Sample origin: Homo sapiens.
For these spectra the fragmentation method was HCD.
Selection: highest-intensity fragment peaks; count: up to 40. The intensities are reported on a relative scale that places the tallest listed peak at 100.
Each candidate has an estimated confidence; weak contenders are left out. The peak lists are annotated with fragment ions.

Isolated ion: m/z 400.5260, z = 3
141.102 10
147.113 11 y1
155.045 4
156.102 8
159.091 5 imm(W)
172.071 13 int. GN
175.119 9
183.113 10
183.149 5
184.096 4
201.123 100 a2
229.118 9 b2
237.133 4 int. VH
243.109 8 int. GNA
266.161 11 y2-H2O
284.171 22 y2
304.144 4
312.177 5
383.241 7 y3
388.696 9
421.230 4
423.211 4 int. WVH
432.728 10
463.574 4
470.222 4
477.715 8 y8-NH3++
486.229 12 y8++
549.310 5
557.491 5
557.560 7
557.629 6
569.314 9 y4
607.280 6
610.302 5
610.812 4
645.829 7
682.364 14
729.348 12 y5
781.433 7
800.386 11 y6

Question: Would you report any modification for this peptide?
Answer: Modified: yes (carbamidomethylation on C6).

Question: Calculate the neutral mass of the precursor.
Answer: 1198.556 Da, the result of (m/z minus 1.00728) times 3.

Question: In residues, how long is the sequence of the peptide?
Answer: 10 amino acid residues.

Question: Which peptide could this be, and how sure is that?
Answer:
1. DLGNAC(cam)WVHK: 0.99

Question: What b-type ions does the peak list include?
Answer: b2.

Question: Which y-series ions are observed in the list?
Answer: y1, y2, y3, y4, y5, y6 and y8.

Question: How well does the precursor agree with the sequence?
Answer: The m/z should be 400.5257 in theory, so the error is +0.7 ppm.

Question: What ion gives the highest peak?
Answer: For m/z 201.123, the assignment is a2: the first 2 residues (DL), charge 1+, minus CO.